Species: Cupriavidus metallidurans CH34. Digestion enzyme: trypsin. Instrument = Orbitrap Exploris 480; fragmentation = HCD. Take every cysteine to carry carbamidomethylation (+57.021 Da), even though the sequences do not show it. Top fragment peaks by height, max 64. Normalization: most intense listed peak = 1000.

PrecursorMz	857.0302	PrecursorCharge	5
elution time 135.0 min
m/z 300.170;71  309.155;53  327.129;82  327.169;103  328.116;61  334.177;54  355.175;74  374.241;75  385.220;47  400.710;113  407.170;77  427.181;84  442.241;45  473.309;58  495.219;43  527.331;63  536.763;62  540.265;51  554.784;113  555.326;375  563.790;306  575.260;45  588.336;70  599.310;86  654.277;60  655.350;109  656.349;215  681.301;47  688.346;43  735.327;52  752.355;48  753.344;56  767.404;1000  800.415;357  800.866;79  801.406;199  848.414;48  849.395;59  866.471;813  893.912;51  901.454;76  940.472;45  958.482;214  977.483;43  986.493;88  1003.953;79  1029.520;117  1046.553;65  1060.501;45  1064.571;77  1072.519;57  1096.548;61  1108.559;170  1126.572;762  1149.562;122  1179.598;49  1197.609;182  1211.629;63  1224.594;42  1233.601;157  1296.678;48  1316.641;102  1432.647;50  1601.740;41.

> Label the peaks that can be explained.
374.241 y3
473.309 y4
588.336 y5
800.415 y7
400.710 y7++
901.454 y8
958.482 y9
1029.520 y10
1126.572 y11
563.790 y11++
1197.609 y12
599.310 y12++
1296.678 y13
385.220 b3
442.241 b4
555.326 b5
767.404 b7
866.471 b8
1064.571 b10
1211.629 b11
986.493 b18++
1149.562 b21++
1233.601 b23++
1108.559 b31+++
940.472 y9-H2O
554.784 y11-H2O++
1179.598 y12-H2O
1046.553 b10-H2O
977.483 b18-H2O++
1224.594 b23-H2O++
527.331 a5
327.129 int(PND)
328.116 int(PDD)
334.177 int(YGL)
355.175 int(PAW)
407.170 int(WYG)
427.181 int(PDDV)
495.219 int(PNDPA)
540.265 int(PDDVI)
575.260 int(PAWYG)
681.301 int(PNDPAW)
688.346 int(PAWYGL)

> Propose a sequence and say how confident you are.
{"RVEGLPDVPTFGEM(ox)GLKEPNDPAWYGLVAPAGTPDDVINK": "99%"}

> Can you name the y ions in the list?
y3, y4, y5, y7, y8, y9, y10, y11, y12 and y13.